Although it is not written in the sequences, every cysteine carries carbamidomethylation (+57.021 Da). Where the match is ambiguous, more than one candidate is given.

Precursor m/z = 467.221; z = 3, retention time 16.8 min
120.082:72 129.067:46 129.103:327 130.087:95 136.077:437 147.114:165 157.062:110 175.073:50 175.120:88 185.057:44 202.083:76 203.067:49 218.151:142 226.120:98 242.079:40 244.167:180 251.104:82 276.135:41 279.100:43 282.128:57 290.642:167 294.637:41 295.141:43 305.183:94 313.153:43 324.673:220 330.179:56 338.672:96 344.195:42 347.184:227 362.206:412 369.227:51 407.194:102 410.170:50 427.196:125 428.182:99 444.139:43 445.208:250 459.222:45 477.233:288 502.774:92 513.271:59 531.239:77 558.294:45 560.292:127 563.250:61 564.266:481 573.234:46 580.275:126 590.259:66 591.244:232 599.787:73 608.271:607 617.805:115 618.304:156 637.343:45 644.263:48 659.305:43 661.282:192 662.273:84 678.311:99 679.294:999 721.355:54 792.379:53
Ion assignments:
y1-H2O	129.103
y1-NH3	130.087
imm(Y)	136.077
y1	147.114
internal N[Deamidated]S-CO	175.073
b2-NH3	185.057
b2	202.083
internal N[Deamidated]S	203.067
y2	218.151
internal DY-CO	251.104
internal DY	279.100
y3	305.183
b3-NH3	313.153
b3	330.179
y4-H2O	344.195
y4	362.206
internal KDY	407.194
b4-H2O	427.196
b4-NH3	428.182
b4	445.208
y5-H2O	459.222
y5	477.233
y6	564.266
a5	580.275
b5-H2O	590.259
b5-NH3	591.244
y11 2+	599.787
b5	608.271
y7-H2O	661.282
y7-NH3	662.273
y7	679.294
b6	721.355
y8	792.379
Candidate: SNKDYLN[Deamidated]SDGSAK
Confidence: 99%
Could also be: -
Calculated mass: 1398.6263 Da
Intensity explained: 69%
Measured neutral mass: 1398.641 Da

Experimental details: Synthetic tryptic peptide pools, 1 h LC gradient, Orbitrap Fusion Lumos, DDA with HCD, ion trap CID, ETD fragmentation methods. Sample details: run type: standard; material: synthetic tryptic peptide pool. Fragmentation used: HCD. Sample: chemically synthesised peptides.